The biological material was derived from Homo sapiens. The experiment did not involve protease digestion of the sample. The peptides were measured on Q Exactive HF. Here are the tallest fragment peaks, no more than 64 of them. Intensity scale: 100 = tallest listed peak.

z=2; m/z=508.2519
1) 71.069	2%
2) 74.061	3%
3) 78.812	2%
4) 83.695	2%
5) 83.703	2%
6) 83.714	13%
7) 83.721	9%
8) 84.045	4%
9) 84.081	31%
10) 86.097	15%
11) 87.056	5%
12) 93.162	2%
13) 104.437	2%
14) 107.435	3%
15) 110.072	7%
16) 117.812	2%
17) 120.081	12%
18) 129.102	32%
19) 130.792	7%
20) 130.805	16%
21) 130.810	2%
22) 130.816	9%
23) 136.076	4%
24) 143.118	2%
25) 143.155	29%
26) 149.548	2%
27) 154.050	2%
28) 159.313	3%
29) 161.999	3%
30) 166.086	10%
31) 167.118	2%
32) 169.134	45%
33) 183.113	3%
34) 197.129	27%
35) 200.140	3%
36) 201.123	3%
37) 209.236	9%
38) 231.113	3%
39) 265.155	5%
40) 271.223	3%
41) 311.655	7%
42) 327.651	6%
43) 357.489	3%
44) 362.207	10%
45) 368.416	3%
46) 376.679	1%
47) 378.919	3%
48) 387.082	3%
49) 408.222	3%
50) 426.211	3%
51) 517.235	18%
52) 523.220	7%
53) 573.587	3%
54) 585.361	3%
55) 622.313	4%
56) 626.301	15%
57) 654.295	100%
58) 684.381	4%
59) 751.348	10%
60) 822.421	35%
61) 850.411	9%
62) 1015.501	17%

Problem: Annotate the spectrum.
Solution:
166.086  y1
265.155  y2
362.207  y3
517.235  b5
654.295  b6
327.651  b6^2
751.348  b7
850.411  b8
626.301  a6
822.421  a8
1015.501  precursor
110.072  imm H
120.081  imm F

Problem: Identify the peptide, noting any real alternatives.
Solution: SSARDHPVF
Confidence in the match: very high, 98%

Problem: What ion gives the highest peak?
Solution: The identity of the m/z 654.295 peak is b6: the first 6 residues (SSARDH), charge 1+.

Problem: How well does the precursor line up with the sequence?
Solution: The calculated value is m/z 508.2514, and the resulting error is +0.9 ppm.